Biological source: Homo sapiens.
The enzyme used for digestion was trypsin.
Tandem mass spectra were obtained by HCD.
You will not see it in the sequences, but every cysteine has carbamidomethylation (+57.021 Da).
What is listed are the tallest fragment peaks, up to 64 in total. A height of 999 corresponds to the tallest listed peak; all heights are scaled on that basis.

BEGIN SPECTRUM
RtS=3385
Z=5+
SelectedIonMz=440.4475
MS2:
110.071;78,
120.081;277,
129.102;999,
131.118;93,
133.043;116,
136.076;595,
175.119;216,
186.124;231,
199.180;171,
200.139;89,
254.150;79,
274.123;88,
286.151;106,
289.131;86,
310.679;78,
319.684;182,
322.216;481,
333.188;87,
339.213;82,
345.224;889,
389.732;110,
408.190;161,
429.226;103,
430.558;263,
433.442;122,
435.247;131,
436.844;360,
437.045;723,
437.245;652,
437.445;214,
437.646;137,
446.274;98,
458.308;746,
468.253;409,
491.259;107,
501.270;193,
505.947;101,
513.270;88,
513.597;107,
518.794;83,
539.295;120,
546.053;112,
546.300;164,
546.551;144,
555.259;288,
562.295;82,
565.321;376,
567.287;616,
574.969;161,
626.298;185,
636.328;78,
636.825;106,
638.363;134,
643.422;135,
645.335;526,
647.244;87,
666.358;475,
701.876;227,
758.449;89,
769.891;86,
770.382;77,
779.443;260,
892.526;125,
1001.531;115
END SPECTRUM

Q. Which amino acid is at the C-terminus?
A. Arginine [R].

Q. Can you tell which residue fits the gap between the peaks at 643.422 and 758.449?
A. Here the gap is 115.027, a match for aspartate (D) with its residue mass of 115.027.

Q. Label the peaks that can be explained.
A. 175.119 [y1], 345.224 [y3], 458.308 [y4], 643.422 [y6], 322.216 [y6^2], 758.449 [y7], 1001.531 [y9], 501.270 [y9^2], 565.321 [y10^2], 645.335 [y11^2], 430.558 [y11^3], 701.876 [y12^2], 468.253 [y12^3], 505.947 [y13^3], 435.247 [y8-NH3^2], 636.328 [y11-H2O^2], 636.825 [y11-NH3^2], 567.287 [b5-NH3], 666.358 [b6-NH3], 333.188 [b6-H2O^2], 779.443 [b7-NH3], 389.732 [b7-H2O^2], 892.526 [b8-NH3], 446.274 [b8-H2O^2], 436.844 [precursor-H2O^5], 437.045 [precursor-NH3^5], 186.124 [int GK], 274.123 [int LC], 286.151 [int RE], 289.131 [int CK], 133.043 [imm C(cam)], 437.245 [precursor-NH3^5 13C], 437.445 [precursor-NH3^5 13C2], 437.646 [precursor-NH3^5 13C3]

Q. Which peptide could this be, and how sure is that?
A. QGIREVILCKDQDGKIGLR, firm

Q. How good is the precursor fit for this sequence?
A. The computed m/z is 440.4473; the error is therefore +0.5 ppm.